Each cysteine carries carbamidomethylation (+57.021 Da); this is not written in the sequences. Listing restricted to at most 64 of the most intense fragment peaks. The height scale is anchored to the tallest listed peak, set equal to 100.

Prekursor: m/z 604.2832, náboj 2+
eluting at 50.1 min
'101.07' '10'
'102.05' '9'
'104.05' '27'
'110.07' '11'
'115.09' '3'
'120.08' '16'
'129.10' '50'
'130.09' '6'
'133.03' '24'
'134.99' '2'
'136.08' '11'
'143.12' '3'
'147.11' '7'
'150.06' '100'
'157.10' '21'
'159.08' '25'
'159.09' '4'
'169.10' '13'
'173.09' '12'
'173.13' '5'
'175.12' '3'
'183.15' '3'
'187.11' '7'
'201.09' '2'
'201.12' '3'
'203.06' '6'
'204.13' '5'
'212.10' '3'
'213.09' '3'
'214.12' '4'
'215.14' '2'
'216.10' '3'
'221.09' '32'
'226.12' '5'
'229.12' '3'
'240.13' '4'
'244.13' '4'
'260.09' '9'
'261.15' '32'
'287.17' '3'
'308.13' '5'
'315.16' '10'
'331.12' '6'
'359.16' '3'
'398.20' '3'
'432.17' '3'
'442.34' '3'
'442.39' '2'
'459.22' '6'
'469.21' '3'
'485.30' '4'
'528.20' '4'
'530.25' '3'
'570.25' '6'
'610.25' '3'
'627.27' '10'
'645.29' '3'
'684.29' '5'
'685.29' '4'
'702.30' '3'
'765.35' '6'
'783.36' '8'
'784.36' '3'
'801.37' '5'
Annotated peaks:
150.06 y1 +M
221.09 y2 +A
308.13 y3 +S
157.10 b2 +GV
244.13 b3 +S
359.16 b4 +D
645.29 b7 +QTG
702.30 b8 +G
801.37 b9 +V
226.12 b3-H2O
469.21 b5-H2O
570.25 b6-H2O
627.27 b7-H2O
684.29 b8-H2O
783.36 b9-H2O
129.10 a2
159.08 internal-TG
169.10 internal-VS-H2O
187.11 internal-VS
203.06 internal-SD
214.12 internal-GGV
216.10 internal-TGG
315.16 internal-TGGV
331.12 internal-SDQ
432.17 internal-SDQT
101.07 immonium Q
104.05 immonium M
Proposed peptides: {"GVSDQTGGVVSAM": 0.99}
Chemical formula: C48H82N14O20S
Theoretical neutral mass: 1206.5551 Da
Precursor mass error: -2.7 ppm
Share of listed intensity explained: 62%
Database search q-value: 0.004
Protein match: Peptidase M20 dimerisation domain-containing protein (HMPREF9195_00458, A0AA87TFN8)
Neutral mass: 1206.552 Da
Cleavage: one end was not made by the enzyme

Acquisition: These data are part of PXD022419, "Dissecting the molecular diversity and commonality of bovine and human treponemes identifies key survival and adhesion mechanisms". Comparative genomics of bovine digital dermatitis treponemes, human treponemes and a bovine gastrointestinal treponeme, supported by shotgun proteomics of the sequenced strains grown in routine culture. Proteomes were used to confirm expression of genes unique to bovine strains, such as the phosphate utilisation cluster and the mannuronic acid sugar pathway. Experimental condition: material: cell pellet. Enzymatic digestion was performed using trypsin. The data come from Q Exactive.